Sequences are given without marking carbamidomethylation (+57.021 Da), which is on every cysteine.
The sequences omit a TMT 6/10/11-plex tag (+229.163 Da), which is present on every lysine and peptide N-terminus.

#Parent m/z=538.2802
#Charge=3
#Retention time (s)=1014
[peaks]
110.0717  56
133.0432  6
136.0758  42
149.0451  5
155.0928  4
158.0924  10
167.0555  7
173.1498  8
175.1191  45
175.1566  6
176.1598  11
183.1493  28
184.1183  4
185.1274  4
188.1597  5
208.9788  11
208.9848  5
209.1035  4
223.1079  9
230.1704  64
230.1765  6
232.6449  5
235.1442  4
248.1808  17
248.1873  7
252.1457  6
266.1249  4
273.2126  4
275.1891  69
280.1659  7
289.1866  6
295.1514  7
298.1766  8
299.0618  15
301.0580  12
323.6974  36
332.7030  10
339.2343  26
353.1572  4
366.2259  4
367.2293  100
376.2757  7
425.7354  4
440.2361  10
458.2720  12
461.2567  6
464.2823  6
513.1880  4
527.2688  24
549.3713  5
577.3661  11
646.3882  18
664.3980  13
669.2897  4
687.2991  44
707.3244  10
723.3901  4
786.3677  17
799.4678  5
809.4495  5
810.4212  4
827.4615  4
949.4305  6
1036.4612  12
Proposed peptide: HPISYVCSGAHR (99%)
PTMs: only the fixed ones; Theoretical neutral mass: 1611.8143 Da; Intensity explained: 68%; Bond coverage: 9 of 11; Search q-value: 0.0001; From protein: Uncharacterized protein C6orf132 (C6orf132, Q5T0Z8); Organism: Homo sapiens; Observed mass: 1611.819 Da
Peak annotations: 175.12 y1; 440.24 y4; 527.27 y5; 687.30 y6; 786.37 y7; 949.43 y8; 1036.46 y9; 367.23 b1; 184.12 b1^2; 464.28 b2; 232.64 b2^2; 577.37 b3; 289.19 b3^2; 664.40 b4; 332.70 b4^2; 827.46 b5; 158.09 y1-17; 295.15 y2-17; 669.29 y6-18; 646.39 b4-18; 323.70 b4-18^2; 809.45 b5-18; 339.23 a1; 549.37 a3; 799.47 a5; 209.10 int. AH; 266.12 int. GAH; 280.17 int. PIS-18; 298.18 int. PIS; 353.16 int. SGAH; 110.07 H immonium; 133.04 C(cam) immonium; 136.08 Y immonium; 230.17 tag ion

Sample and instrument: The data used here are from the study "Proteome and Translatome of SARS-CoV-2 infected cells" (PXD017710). Taxon: Homo sapiens. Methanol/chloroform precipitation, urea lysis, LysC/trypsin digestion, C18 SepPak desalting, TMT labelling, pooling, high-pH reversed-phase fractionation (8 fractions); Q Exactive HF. Sample conditions: run type: fraction series; material: cells; fraction: 8. Digestion protease: trypsin. Mass spectrometer Q Exactive HF, fragmentation HCD.